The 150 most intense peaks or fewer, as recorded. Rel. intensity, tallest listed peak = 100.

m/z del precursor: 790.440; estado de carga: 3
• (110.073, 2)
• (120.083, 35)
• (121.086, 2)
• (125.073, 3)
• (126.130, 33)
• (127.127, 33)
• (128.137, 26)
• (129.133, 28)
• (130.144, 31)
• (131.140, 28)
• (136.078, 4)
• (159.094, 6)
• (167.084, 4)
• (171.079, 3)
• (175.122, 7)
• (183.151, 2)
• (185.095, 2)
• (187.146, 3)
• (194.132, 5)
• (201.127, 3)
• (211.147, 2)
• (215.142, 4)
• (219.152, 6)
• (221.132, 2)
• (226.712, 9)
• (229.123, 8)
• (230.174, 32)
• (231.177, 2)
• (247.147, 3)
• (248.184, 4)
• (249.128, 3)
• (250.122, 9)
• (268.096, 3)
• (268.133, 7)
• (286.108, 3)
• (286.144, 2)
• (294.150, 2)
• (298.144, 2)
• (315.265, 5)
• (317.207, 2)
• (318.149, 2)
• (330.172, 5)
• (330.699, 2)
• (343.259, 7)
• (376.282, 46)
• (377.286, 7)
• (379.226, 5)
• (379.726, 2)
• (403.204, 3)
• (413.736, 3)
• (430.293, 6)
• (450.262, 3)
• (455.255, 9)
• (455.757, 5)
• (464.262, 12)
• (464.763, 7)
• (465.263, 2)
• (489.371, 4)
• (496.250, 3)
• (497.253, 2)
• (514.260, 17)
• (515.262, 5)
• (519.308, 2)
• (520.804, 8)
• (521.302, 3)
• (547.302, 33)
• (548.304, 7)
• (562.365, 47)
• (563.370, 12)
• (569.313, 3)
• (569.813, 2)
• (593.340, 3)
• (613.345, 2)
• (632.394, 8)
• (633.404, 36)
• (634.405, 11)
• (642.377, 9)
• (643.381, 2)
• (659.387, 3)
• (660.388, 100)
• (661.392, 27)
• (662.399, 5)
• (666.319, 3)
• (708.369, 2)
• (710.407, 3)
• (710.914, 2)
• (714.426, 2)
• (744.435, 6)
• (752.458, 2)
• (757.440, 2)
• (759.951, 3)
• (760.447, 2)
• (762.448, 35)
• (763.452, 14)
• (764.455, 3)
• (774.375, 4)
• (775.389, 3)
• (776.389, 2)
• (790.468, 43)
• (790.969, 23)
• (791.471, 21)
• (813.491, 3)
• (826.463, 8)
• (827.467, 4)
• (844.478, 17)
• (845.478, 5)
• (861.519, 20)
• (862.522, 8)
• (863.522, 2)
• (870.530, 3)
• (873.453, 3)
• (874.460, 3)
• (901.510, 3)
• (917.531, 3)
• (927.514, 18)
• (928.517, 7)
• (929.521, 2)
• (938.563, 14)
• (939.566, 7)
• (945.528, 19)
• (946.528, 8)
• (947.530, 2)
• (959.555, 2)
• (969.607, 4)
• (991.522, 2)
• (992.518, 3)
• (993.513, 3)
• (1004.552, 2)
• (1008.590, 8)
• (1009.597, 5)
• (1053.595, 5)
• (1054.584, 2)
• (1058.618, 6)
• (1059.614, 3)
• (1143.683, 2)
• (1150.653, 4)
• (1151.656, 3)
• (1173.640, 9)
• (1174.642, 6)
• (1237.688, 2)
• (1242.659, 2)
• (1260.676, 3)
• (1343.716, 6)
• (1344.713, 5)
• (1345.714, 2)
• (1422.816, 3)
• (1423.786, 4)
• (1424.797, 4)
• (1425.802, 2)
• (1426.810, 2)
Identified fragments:
120.083 imm(F)
121.086 imm(F) isotope
126.130 reporter
127.127 reporter
128.137 reporter
129.133 reporter
130.144 reporter
131.140 reporter
159.094 imm(W)
167.084 int PS-H2O
183.151 int LP-CO
185.095 int PS
187.146 int TL-CO
201.127 int LD-CO
211.147 int LP
215.142 int TL
219.152 int FV-CO
221.132 int TF-CO
229.123 int LD
230.174 cleaved tag
231.177 cleaved tag isotope
247.147 int FV
249.128 int TF
268.133 int PST-H2O
286.144 int PST
317.207 b1
330.172 int TLD
376.282 y1
377.286 y1 isotope
514.260 int PSTLD
515.262 int PSTLD isotope
519.308 a3
547.302 b3
548.304 b3 isotope
562.365 y2
563.370 y2 isotope
632.394 a4
633.404 y3
634.405 y3 isotope
642.377 b4-H2O
643.381 b4-H2O isotope
660.388 b4
661.392 b4 isotope
662.399 b4 2nd isotope
744.435 y4-H2O
757.440 b5
762.448 y4
763.452 y4 isotope
764.455 y4 2nd isotope
826.463 b6-H2O
827.467 b6-H2O isotope
844.478 b6
845.478 b6 isotope
861.519 y5
862.522 y5 isotope
863.522 y5 2nd isotope
917.531 a7
927.514 b7-H2O
928.517 b7-H2O isotope
929.521 b7-H2O 2nd isotope
945.528 b7
946.528 b7 isotope
947.530 b7 2nd isotope
1008.590 y6
1009.597 y6 isotope
1058.618 b8
1059.614 b8 isotope
1173.640 b9
1174.642 b9 isotope
1242.659 b10-H2O
1260.676 b10
1343.716 b11-H2O
1344.713 b11-H2O isotope
1345.714 b11-H2O 2nd isotope
Hits: {"[TMT6plex]-STELPSTLDSTFVEAWK[TMT6plex]": "99%"}
Chemical formula: C102[13C]8H171N21[15N]2O34 | Calculated mass: 2368.2568 Da | Intensity explained: 72% | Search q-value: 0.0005 | Species: Arabidopsis thaliana | Measured neutral mass: 2368.298 Da

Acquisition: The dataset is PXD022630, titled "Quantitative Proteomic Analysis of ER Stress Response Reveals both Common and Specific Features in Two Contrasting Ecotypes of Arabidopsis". The sample under study is from Arabidopsis thaliana. Conditions of this sample: material: whole seedlings. The proteins underwent trypsin digestion. The spectra come from Q Exactive, and fragmentation was by HCD.